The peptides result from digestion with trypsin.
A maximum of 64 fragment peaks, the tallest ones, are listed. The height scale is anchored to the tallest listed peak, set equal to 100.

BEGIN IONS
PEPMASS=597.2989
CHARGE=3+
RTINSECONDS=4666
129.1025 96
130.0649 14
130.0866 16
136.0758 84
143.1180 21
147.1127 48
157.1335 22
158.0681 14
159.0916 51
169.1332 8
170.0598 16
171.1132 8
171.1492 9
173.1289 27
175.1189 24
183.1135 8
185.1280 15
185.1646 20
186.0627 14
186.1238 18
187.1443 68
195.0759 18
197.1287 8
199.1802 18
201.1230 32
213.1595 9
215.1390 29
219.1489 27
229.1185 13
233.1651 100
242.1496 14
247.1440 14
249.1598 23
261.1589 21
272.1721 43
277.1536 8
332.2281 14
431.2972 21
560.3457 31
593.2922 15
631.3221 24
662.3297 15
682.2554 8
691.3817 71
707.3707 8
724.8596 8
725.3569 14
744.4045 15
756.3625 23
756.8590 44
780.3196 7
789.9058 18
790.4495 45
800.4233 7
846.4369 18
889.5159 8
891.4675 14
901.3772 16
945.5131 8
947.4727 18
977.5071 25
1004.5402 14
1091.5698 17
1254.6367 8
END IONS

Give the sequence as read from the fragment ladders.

A precursor at m/z 597.2989 with charge 3+ means a neutral mass of 1788.875 Da.

Stepping through the y ions from the C-terminus, beginning from water plus a proton (19.018):
y1 147.1127: +128.0949 = K
y3 332.2281: +185.1154 = maybe G + K; order not shown
y4 431.2972: +99.0691 = V
y5 560.3457: +129.0485 = E
y6 691.3817: +131.0360 = M
y7 790.4495: +99.0678 = V
y8 889.5159: +99.0664 = V
y9 1004.5402: +115.0243 = D
y10 1091.5698: +87.0296 = S
y11 1254.6367: +163.0669 = Y
What is left from the last y ion to MH+: 535.25 = a stretch that the mass alone does not identify

b ions in order from the N-terminus, measured from a proton (1.007):
b2 261.1589: +260.1516 = maybe F + L/I; order not shown
b? 901.3772: +640.2183 = a stretch that the mass alone does not identify

Across the two ladders, b 261.1589 to the complement of y 1254.6367: 275.09 = maybe M(+15.99) + Q; order not shown

Partial sequence: [260.1516 Da][275.09 Da]YSDVVMEV[185.1154 Da]K.

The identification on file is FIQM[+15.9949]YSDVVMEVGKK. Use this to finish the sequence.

FI accounts for the 260.1516 gap (calc. 260.152).
QM[+15.9949] accounts for the 275.09 gap (calc. 275.094).
GK accounts for the 185.1154 gap (calc. 185.116).
Its calculated mass is 1788.879 Da, and the precursor gives 1788.875.

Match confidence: 99%
Matched peaks:
* 129.1025 = y1-H2O
* 130.0866 = y1-NH3
* 136.0758 = immonium Y
* 147.1127 = y1
* 233.1651 = a2
* 261.1589 = b2
* 332.2281 = y3
* 431.2972 = y4
* 560.3457 = y5
* 691.3817 = y6
* 756.3625 = y13-H2O²⁺
* 756.8590 = y13-NH3²⁺
* 790.4495 = y7
* 889.5159 = y8
* 901.3772 = b7
* 1004.5402 = y9
* 1091.5698 = y10
* 1254.6367 = y11